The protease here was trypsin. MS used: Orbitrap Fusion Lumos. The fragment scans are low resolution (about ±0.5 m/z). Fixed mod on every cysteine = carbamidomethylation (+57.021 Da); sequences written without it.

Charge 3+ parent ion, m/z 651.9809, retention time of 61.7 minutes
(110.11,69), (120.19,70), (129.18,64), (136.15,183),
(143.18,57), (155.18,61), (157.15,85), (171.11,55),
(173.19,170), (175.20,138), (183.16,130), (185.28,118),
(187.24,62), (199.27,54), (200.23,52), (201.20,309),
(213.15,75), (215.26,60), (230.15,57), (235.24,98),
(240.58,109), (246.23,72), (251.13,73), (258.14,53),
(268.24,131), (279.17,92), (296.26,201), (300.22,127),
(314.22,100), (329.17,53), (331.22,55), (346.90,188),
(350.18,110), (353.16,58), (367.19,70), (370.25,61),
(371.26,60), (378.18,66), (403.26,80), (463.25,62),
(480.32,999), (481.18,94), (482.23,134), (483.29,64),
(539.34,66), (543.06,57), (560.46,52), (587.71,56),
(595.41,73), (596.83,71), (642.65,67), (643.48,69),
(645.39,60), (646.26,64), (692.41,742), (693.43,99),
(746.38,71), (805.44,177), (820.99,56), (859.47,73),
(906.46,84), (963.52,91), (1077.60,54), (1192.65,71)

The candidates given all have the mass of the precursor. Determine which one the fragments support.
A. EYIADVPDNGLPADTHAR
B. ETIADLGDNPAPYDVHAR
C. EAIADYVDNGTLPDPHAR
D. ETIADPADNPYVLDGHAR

Option C. Matched b and y ions stand at 3 for A, 6 for B, 20 for C and 3 for D.

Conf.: very strong, 99%
Matched peaks: 175.20 = y1+; 246.23 = y2+; 480.32 = y4+; 240.58 = y4++; 595.41 = y5+; 692.41 = y6+; 346.90 = y6++; 805.44 = y7+; 403.26 = y7++; 906.46 = y8+; 963.52 = y9+; 1077.60 = y10+; 539.34 = y10++; 1192.65 = y11+; 596.83 = y11++; 820.99 = y15++; 201.20 = b2+; 314.22 = b3+; 157.15 = y1-H2O+; 463.25 = y4-NH3+; 183.16 = b2-H2O+; 296.26 = b3-H2O+; 367.19 = b4-H2O+; 645.39 = b6-H2O+; 859.47 = b8-H2O+; 173.19 = a2+; 482.23 = b5-H2O+ or y9++; 110.11 = imm H; 136.15 = imm Y; 481.18 = y4+ isotope; 693.43 = y6+ isotope